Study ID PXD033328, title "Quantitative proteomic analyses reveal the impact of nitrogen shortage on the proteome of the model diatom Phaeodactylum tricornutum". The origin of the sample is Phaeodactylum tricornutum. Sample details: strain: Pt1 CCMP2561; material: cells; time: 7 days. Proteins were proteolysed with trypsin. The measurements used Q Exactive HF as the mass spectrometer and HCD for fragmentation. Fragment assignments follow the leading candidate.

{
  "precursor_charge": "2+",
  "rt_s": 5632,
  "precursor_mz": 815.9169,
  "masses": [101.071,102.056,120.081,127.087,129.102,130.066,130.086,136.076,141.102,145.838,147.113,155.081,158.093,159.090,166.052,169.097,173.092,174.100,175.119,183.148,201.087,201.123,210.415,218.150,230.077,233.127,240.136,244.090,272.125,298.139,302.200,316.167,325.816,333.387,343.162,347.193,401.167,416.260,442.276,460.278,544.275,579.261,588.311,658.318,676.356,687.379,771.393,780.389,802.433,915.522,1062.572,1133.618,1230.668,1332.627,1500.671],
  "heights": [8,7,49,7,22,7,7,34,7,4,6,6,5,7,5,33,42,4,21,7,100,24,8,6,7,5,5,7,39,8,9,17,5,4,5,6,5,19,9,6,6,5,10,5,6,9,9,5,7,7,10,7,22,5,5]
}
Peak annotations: 201.087 is b2, 120.081 is immonium F, 173.092 is a2, 272.125 is b3, 169.097 is internal PA, 201.123 is y2-NH3, 129.102 is y1-H2O, 1230.668 is y11, 316.167 is internal PAF, 1062.572 is y9, 771.393 is y14-H2O++, 298.139 is internal AEP, 230.077 is internal DN, 802.433 is y7, 141.102 is internal PA-CO, 1133.618 is y10, 130.086 is y1-NH3, 102.056 is immonium E, 915.522 is y8, 218.150 is y2, 544.275 is internal PAFLD, 347.193 is y3, 147.113 is y1, 460.278 is y4, 343.162 is internal LDN, 658.318 is internal PAFLDN, 401.167 is b4, 780.389 is y14++
Sequences that fit:
1. AEAEPAFLDNLIEAK | high, 99%
Precursor mass error: -3.5 ppm; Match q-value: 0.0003; Species: Phaeodactylum tricornutum; Measured neutral mass: 1629.819 Da; Residues whose order the peaks leave open: D9-L11